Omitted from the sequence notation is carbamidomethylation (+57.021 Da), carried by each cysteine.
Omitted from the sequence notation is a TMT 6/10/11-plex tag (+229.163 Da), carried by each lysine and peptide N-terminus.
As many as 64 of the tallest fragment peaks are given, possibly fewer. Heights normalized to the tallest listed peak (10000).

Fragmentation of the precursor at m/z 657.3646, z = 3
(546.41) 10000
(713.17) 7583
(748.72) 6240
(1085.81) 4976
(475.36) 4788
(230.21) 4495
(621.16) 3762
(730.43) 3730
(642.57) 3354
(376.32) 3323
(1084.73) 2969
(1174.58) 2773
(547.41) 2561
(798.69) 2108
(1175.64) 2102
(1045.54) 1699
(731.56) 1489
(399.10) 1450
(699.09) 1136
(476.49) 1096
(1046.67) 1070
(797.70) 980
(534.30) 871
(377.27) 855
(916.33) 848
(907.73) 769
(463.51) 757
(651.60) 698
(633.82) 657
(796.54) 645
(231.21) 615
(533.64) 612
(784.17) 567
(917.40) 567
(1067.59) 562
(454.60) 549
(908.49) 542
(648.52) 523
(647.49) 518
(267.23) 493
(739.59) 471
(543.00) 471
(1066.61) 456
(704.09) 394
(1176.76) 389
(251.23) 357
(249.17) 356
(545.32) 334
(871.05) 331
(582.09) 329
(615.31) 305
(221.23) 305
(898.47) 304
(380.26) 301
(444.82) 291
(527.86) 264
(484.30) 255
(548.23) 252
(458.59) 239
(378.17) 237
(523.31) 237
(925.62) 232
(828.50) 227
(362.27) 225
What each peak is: y3 546.41, b10^2 713.17, b11^2 748.72, y2 475.36, y8^2 621.16, b5 730.43, y1 376.32, b8 1174.58, y3+i 547.41, b8+i 1175.64, b7 1045.54, b5+i 731.56, y5^2 399.10, y2+i 476.49, b7+i 1046.67, b12^2 797.70, y1+i 377.27, y6^2 463.51, y5 796.54, b4 615.31, b6-H2O 898.47, y7^2 527.86, b7^2 523.31, y6 925.62
Plausible peptides: {"ALSNDWEEHLAVK": "99%"}
Mods: only the fixed ones; Elemental formula: C83[13C]8H142N20[15N]2O26; Bond coverage: 8 of 12; Precursor neutral mass: 1969.072 Da; Stretches of unproven order: A1-N4, H9-L10

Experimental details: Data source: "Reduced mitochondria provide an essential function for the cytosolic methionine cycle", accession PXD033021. Sample organism: Paratrimastix pyriformis. Recorded for this sample: material: cells; tmt channels: differential centrifugation subcellular fractions (LOPIT). Proteins were digested with trypsin. The measurements used Orbitrap Fusion as the mass spectrometer and CID for fragmentation. MS2 resolution: low (0.5 m/z tolerance).